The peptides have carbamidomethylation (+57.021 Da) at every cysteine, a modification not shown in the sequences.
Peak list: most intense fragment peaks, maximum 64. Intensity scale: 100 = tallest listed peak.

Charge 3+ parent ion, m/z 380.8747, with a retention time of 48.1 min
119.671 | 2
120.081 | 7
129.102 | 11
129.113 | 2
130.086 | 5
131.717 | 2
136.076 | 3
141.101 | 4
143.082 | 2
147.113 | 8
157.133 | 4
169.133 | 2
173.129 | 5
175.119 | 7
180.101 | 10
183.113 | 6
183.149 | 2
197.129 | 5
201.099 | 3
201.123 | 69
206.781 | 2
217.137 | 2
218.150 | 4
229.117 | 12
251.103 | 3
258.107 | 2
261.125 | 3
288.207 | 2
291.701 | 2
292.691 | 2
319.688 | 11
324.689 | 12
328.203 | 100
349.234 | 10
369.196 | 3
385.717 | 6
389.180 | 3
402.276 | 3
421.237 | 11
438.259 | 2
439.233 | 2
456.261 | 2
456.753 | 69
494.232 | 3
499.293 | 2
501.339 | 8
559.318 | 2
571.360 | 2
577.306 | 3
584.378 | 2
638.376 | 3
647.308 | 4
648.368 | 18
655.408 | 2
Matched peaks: {"y1": 175.119, "y5(2+)": 328.203, "y6(2+)": 385.717, "y7(2+)": 421.237, "y8(2+)": 456.753, "b2": 229.117, "y5-NH3": 638.376, "y5-NH3(2+)": 319.688, "a2": 201.123, "int AA": 143.082, "int AAD": 258.107, "immonium R": 129.113}
Potential peptides:
1. DLAADPLNRR (99%)
Calculated mass: 1139.6047 Da
Order not shown by the fragments: D1-L2, P6-R9

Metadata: The biological material was derived from Cricetulus griseus. The study asks how lowering culture temperature changes the proteome of a monoclonal antibody-producing CHO-K1 cell line. Shake-flask cultures were grown at 37 °C, and after 48 h some flasks were shifted to 31 °C while the others stayed at 37 °C. Cells were sampled for label-free LC-MS/MS proteomics. Sample conditions: strain: CHO-K1 (monoclonal antibody producing); material: cells; medium: SFM-II; treatment: 37 °C (no shift). Cleaved with trypsin. MS instrument: Orbitrap Eclipse | fragmentation: HCD.